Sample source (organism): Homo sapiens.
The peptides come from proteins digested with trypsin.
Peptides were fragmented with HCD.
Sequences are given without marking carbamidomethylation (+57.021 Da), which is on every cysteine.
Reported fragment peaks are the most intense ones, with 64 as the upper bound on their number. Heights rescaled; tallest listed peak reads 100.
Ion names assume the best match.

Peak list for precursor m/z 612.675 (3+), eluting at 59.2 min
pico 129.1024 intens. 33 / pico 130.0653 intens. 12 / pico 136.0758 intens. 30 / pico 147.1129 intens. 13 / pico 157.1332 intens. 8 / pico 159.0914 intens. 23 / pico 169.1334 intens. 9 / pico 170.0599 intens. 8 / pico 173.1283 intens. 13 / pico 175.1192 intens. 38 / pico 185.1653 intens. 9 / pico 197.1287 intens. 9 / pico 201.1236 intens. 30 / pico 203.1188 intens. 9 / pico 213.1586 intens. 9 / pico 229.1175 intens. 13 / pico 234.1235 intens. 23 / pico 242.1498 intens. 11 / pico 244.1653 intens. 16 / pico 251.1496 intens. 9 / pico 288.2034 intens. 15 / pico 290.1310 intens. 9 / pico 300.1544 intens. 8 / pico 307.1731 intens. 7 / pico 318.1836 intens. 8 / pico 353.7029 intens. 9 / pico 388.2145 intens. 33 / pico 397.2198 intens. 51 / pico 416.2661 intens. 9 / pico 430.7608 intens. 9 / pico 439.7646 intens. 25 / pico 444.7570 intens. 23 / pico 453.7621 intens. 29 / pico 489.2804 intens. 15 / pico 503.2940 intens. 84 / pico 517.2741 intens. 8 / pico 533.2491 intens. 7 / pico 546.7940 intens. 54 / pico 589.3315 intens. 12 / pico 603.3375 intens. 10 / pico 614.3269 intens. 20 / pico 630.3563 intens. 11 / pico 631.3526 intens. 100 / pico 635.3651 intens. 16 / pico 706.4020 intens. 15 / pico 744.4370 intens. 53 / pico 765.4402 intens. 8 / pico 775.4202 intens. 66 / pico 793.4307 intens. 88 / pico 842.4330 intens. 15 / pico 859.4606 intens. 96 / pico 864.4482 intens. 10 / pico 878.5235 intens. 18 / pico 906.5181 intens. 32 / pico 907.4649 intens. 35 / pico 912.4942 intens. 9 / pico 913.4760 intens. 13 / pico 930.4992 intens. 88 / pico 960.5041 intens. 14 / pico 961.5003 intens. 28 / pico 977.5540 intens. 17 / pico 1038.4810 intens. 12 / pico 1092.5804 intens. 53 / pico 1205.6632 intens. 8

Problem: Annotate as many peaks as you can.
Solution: 175.1192 y(1) +R; 288.2034 y(2) +L; 416.2661 y(3) +Q; 503.2940 y(4) +S; 631.3526 y(5) +Q; 744.4370 y(6) +L; 859.4606 y(7) +D; 930.4992 y(8) +A; 251.1496 b(2) +LH; 635.3651 b(5) +RLN(deam); 318.1836 b(5)++; 706.4020 b(6) +A; 353.7029 b(6)++; 793.4307 b(7) +S; 397.2198 b(7)++; 906.5181 b(8) +I; 453.7621 b(8)++; 977.5540 b(9) +A; 489.2804 b(9)++; 1092.5804 b(10) +D; 546.7940 b(10)++; 1205.6632 b(11) +L; 603.3375 b(11)++; 614.3269 y(5)-NH3; 307.1731 y(5)-H2O++; 842.4330 y(7)-NH3; 912.4942 y(8)-H2O; 913.4760 y(8)-NH3; 775.4202 b(7)-H2O; 388.2145 b(7)-H2O++; 444.7570 b(8)-H2O++; 765.4402 a(7); 878.5235 a(8); 173.1283 internal SI-CO; 201.1236 internal SI; 229.1175 internal LN(deam); 242.1498 internal LQ; 300.1544 internal LN(deam)A

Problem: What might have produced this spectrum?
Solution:
- LHRLN(deam)ASIADLQSQLR (firm)

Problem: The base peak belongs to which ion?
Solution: Identity of m/z 631.3526: y(5) - the last 5 residues (QSQLR), charge 1+.

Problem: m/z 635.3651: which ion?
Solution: The peak at m/z 635.3651 belongs to b(5), i.e. the first 5 residues (LHRLN), charge 1+.

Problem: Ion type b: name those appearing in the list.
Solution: b2, b5, b6, b7, b8, b9, b10 and b11.

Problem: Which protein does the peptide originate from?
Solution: Laminin subunit alpha-5 (LAMA5, O15230), residues 2205 to 2220.